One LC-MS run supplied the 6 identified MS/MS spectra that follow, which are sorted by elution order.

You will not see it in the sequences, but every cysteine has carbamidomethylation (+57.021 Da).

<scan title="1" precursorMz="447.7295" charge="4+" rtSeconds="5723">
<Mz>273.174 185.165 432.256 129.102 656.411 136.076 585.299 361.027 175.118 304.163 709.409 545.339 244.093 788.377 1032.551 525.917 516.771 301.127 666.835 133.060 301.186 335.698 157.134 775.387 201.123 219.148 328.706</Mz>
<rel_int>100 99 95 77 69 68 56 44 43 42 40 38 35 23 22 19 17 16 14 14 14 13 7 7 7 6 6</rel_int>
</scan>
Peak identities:
y1	175.118
y2	304.163
y3	432.256
y4	545.339
y4 2+	273.174
y6	775.387
y9	1032.551
y9 2+	516.771
y10 2+	585.299
y11 2+	666.835
y13 2+	788.377
y13 3+	525.917
a2	185.165
int. DQ	244.093
int. YH	301.127
imm(Y)	136.076
Proposed peptide: VLDQYHSGLDDIKER
Posterior probability: 99%
Backbone bonds with an ion: 9 of 14

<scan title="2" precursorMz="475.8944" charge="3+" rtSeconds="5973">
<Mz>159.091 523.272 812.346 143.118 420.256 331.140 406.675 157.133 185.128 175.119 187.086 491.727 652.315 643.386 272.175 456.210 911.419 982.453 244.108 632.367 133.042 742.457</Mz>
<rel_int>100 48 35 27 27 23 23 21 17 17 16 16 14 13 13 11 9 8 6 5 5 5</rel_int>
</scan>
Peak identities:
y1	175.119
y4	523.272
y5	652.315
y6	812.346
y6 2+	406.675
y7	911.419
y7 2+	456.210
y8	982.453
y8 2+	491.727
b3	331.140
int. IA-CO	157.133
int. IA	185.128
int. GW	244.108
imm(C(cam))	133.042
imm(W)	159.091
Proposed peptide: SGWIAVCEPNHR
Posterior probability: 99%
Backbone bonds with an ion: 7 of 11

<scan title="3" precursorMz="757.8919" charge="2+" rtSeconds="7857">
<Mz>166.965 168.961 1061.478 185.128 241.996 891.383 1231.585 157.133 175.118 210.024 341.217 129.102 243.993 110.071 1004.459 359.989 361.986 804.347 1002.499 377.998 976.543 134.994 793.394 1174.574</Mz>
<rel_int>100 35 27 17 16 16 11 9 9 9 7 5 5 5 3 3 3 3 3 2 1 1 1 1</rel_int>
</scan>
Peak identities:
y1	175.118
y7	804.347
y8	891.383
y9	1004.459
y10	1061.478
y11	1174.574
y12	1231.585
b2	185.128
b4	341.217
a2	157.133
Proposed peptide: ALVGLGLSDEQAADR
Posterior probability: 99%
Backbone bonds with an ion: 8 of 14

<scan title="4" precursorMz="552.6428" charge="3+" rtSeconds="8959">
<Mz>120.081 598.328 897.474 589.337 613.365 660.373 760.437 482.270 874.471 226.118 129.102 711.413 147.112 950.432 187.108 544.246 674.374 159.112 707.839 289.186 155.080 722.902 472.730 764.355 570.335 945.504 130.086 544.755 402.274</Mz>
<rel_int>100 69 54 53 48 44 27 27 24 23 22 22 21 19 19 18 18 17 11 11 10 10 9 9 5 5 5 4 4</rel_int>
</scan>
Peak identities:
y1	147.112
y5	589.337
y6	660.373
y8	874.471
y9	945.504
b6	598.328
b7	711.413
b9	897.474
y1-H2O	129.102
y1-NH3	130.086
b2-NH3 2+	120.081
a6	570.335
Proposed peptide: VREGGVLADVAPTMLK
Posterior probability: 90%
Backbone bonds with an ion: 7 of 15

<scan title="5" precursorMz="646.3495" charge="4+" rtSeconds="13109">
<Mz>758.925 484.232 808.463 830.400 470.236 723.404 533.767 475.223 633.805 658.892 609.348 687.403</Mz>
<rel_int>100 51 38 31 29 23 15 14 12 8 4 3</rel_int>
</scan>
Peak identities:
y10 2+	609.348
y11 2+	658.892
y12 2+	723.404
y13 2+	758.925
y14 2+	808.463
b8	830.400
b9 2+	484.232
b10 2+	533.767
b12 2+	633.805
b9-H2O 2+	475.223
Proposed peptide: TLDRDAASHVAEVLSEALPYIRR
Posterior probability: 90%
Backbone bonds with an ion: 6 of 22

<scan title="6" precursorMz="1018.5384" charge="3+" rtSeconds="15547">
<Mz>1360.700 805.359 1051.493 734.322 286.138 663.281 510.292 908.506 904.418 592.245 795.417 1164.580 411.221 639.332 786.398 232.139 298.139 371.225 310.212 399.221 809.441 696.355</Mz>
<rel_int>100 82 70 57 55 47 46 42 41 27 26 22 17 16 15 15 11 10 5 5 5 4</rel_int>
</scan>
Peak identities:
y2	232.139
y5	592.245
y6	663.281
y7	734.322
y8	805.359
y9	904.418
y10	1051.493
y11	1164.580
y13	1360.700
b3	286.138
b4	399.221
b7	696.355
b8	809.441
b9	908.506
a4	371.225
int. PEA	298.139
int. LVP	310.212
int. IPEA	411.221
int. PEALV	510.292
int. PLAIDE	639.332
Proposed peptide: GIDIPEALVPLAIDEFPVLFVAAACAEGR
Posterior probability: 99%
Backbone bonds with an ion: 14 of 28

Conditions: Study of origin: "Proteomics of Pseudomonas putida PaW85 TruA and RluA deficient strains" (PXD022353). This one is from Pseudomonas putida KT2440. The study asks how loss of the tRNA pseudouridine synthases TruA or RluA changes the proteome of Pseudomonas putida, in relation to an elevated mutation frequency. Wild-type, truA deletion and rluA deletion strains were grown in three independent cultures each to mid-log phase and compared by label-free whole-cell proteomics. Proteins were subjected to digestion with trypsin. Acquisition was done on LTQ Orbitrap XL.